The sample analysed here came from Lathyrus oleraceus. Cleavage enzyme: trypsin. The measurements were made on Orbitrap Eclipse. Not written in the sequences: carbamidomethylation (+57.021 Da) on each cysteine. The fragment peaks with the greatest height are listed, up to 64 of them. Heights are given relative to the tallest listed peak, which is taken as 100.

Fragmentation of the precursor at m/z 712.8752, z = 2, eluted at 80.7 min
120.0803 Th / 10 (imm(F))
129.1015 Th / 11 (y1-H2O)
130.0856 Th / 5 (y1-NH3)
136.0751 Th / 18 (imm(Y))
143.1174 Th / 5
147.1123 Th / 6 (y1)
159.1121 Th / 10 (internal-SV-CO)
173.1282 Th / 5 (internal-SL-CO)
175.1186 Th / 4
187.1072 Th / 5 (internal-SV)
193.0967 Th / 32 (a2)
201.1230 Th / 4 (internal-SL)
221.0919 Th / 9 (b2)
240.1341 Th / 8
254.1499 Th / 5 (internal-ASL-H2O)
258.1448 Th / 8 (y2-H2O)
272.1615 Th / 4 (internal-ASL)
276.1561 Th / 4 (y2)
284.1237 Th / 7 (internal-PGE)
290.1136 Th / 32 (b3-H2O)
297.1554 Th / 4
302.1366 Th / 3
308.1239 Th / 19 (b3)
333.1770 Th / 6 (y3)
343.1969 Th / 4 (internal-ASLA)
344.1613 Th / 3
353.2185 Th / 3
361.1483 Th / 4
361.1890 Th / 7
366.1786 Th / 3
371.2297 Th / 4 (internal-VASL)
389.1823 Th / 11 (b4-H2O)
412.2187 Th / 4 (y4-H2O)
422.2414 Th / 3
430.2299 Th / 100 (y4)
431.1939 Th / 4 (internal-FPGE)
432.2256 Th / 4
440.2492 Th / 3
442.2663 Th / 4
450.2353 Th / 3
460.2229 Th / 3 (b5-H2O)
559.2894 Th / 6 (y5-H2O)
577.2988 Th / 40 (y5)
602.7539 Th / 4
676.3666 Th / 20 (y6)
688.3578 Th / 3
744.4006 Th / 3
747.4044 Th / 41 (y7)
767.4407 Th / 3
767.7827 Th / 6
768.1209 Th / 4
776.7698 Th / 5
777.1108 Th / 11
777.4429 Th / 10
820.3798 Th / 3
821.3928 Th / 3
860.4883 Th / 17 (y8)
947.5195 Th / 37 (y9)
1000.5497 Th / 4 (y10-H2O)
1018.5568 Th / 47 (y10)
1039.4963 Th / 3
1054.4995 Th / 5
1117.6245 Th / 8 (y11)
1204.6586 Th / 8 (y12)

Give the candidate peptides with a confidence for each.
GYSVASLAVFPGEK
Certainty: confident, 99%